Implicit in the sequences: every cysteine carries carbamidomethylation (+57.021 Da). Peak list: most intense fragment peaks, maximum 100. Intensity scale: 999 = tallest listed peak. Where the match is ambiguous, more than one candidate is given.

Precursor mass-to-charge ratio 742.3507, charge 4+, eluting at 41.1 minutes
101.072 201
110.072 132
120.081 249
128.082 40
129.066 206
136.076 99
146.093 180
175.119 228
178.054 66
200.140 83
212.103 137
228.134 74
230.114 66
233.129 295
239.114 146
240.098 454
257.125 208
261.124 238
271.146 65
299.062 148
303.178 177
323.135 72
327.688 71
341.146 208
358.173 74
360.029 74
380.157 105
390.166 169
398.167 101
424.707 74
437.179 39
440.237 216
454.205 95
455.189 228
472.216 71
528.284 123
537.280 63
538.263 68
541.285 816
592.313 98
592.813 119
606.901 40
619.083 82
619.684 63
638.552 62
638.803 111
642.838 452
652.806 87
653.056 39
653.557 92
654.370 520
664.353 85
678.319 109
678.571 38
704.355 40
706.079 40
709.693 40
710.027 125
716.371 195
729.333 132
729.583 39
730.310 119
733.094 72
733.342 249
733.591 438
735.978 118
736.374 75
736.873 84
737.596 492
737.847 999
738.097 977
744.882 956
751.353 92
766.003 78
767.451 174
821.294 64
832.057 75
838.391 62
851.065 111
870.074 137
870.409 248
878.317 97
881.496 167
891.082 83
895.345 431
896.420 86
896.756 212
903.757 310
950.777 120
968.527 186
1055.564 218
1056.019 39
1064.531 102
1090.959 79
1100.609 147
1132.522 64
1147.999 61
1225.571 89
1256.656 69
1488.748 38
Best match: [Acetyl]-GEKPYECVQCGKGFTQSSNLITHQR 90%
Mods: acetylation on the N-terminus
Share of listed intensity explained: 52%
Backbone bonds with an ion: 14 of 24
Source protein: Zinc finger protein 436 (ZNF436, Q9C0F3)
Protein positions: 414-438
Organism: Homo sapiens
Precursor neutral mass: 2965.374 Da
Order not shown by the fragments: G1-P4, Y5-K12
Annotation: 737.847 (precursor-H2O^4), 738.097 (precursor-NH3^4), 744.882 (y13^2), 541.285 (y4), 654.370 (y5), 642.838 (y11^2), 233.129 (PY-CO internal), 120.081 (imm(F)), 261.124 (PY internal), 175.119 (y1), 1055.564 (y9), 440.237 (y3), 101.072 (imm(Q)), 716.371 (y12^2), 968.527 (y8), 303.178 (y2), 767.451 (y6), 390.166 (PYE internal), 881.496 (y7), 239.114 (TH internal), 212.103 (TQ-H2O internal), 110.072 (imm(H)), 528.284 (y9^2), 592.813 (y10^2 isotope), 136.076 (imm(Y)), 592.313 (y10^2), 736.873 (y13-NH3^2 isotope), 200.140 (VQ-CO internal), 736.374 (y13-NH3^2), 228.134 (VQ internal), 327.688 (y5^2), 230.114 (TQ internal), 271.146 (y4^2), 838.391 (y21^3), 1488.748 (y13)

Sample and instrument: Sample species: Homo sapiens. Sample conditions: strain: U2OS; material: cells; method: Q Exactive HF; fraction: F4. MS/MS fragmentation: HCD.